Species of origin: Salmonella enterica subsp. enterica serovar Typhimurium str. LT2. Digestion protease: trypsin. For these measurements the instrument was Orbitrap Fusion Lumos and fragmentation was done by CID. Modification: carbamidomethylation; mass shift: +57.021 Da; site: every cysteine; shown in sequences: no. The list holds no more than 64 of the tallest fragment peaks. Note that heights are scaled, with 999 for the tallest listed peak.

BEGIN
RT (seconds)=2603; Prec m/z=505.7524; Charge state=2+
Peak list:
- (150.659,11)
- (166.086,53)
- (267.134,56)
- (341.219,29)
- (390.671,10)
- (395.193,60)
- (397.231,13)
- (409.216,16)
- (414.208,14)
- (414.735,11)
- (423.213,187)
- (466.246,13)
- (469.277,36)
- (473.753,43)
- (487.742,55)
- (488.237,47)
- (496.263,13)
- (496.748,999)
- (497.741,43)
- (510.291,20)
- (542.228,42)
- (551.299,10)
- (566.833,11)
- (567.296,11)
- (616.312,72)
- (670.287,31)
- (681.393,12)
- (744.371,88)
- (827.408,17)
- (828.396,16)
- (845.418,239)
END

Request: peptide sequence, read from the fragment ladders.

The precursor ion at m/z 505.7524 carries charge 2+, so its neutral mass is 1009.490 Da.

Starting from water plus a proton (19.018), the y series reads from the C-terminus:
y1 166.086: +147.068 = F
y2 267.134: +101.048 = T
y3 395.193: +128.059 = Q
y4 542.228: +147.035 = M(+15.99)
y5 670.287: +128.059 = Q
From the final y ion to the full peptide (MH+): 340.21 = unidentified residues

Start at 1.007 (a proton) and follow the b series from the N-terminus:
b? 341.219: +340.212 = unidentified residues
b? 469.277: +128.058 = Q
b? 616.312: +147.035 = M(+15.99)
b? 744.371: +128.059 = Q
b? 845.418: +101.047 = T
(MH+ - H2O) less the final b ion: 147.07 = F

Sequence with mass gaps: [340.212 Da]QM[Oxidation]QTF.

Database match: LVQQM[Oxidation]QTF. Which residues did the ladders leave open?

LVQ weighs 340.211, for the gap of 340.212.
Calculated mass 1009.490 Da; observed 1009.490 Da.

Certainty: 0.99
Peak identities: {"y1": 166.086, "y2": 267.134, "b3": 341.219, "y3": 395.193, "b4": 469.277, "precursor-CH4SO 2+": 473.753, "precursor-H2O 2+": 496.748, "y4": 542.228, "b5": 616.312, "y5": 670.287, "b6": 744.371, "b7-H2O": 827.408, "b7-NH3": 828.396, "b7": 845.418}